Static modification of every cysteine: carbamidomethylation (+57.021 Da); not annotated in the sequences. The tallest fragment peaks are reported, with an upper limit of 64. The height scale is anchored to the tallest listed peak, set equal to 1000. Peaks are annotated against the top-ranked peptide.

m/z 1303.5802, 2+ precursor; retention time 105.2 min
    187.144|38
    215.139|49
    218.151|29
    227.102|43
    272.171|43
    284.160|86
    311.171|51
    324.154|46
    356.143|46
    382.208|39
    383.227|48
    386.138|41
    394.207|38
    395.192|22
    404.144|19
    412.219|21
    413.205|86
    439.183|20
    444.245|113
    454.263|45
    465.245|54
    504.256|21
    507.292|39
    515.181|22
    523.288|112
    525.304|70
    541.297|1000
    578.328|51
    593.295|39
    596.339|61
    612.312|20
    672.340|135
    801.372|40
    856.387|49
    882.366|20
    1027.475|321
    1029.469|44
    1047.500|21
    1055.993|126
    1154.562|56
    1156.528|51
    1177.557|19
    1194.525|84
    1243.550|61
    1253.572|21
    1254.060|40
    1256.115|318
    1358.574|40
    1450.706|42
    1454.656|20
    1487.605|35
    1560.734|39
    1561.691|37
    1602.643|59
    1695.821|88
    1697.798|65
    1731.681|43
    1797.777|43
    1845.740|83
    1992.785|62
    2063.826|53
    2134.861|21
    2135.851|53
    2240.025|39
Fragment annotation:
mz,ion
218.15,y2 +AK
444.25,y4 +PE
541.30,y5 +P
672.34,y6 +M
801.37,y7 +E
1027.48,y9 +PE
1156.53,y10 +E
1243.55,y11 +S
1358.57,y12 +D
1487.61,y13 +E
1602.64,y14 +D
1731.68,y15 +E
1845.74,y16 +N
1992.79,y17 +F
2063.83,y18 +A
2134.86,y19 +A
215.14,b2 +TL
523.29,y5-H2O
284.16,b3-H2O
383.23,b4-H2O
454.26,b5-H2O
525.30,b6-H2O
596.34,b7-H2O
1561.69,b15-H2O
187.14,a2
227.10,int(EP)
324.15,int(PPE)
356.14,int(EPE)
395.19,int(PPEA)
Top hit: TLSVAAAFNEDEDSEPEEMPPEAK
Assignment confidence: 99%
Could also be: -
Mods: none; Chemical formula: C110H168N26O45S; Monoisotopic mass: 2605.1378 Da; Matched intensity: 61%; Cleavages seen: 17 of 23; Protein: PEST proteolytic signal-containing nuclear protein (PCNP, Q8WW12); Species: Homo sapiens; Observed mass: 2605.146 Da; Order not fixed by the main ion series: T1-L2, S3-A5, P16-E17, P21-E22, A23-K24

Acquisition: The sample was obtained from Homo sapiens. Digestion enzyme: trypsin. The spectra were recorded with HCD fragmentation.